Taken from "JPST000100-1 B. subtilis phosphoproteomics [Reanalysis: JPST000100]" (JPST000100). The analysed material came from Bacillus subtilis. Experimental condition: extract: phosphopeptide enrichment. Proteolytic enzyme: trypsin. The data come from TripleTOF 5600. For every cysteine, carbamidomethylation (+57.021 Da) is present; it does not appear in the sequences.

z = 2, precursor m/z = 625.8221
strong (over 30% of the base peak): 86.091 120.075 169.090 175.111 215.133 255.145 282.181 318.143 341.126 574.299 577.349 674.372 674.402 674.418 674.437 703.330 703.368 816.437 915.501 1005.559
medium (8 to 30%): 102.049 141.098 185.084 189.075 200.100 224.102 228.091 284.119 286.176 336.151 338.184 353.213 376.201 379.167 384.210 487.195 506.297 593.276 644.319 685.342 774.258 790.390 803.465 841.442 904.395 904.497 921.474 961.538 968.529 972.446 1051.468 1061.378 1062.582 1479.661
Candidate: TSFVLENSTPR
Reliability: 0.90
Next best: none close
Modifications: none; Elemental formula: C54H87N15O19; From protein: Surfactin synthase subunit 1 (srfAA, P27206); Protein positions: 1117-1127
Peak identities:
y2-NH3+: 255.145
b3-H2O+: 318.143
b3+: 336.151
y5+: 574.299
y6-H2O+: 685.342
y6+: 703.330
y7+: 816.437
y8+: 915.501
y9+: 1062.582